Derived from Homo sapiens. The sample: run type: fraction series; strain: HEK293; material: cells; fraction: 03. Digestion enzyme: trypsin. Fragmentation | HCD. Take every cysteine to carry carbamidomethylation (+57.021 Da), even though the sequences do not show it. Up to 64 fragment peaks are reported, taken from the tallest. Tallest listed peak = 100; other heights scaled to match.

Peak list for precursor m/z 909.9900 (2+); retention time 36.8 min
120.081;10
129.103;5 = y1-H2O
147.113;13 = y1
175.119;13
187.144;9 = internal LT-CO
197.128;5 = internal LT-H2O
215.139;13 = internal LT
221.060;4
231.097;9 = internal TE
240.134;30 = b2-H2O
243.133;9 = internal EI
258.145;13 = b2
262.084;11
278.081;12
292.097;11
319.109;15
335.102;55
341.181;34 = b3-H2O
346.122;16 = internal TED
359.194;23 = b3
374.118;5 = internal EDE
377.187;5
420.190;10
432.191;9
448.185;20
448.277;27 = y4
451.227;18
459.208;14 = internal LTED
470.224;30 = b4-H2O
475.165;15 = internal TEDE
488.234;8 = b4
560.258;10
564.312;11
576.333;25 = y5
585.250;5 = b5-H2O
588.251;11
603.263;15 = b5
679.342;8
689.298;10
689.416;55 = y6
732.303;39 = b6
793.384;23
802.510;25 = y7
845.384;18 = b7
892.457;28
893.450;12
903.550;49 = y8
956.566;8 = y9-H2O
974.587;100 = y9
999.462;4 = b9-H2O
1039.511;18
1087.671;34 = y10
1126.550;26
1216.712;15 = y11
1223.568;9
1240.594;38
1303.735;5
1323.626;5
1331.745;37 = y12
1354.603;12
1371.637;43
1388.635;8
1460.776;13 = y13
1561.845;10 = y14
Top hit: (carb)-TLTEDEIATILQSTLK
Probability correct: 99%
Modified residues: carbamylation on the N-terminus; Monoisotopic mass: 1817.9622 Da; Bond coverage: 12 of 15; Protein's organism: Homo sapiens; Precursor neutral mass: 1817.965 Da; Order not fixed by the main ion series: T1-L2, S13-L15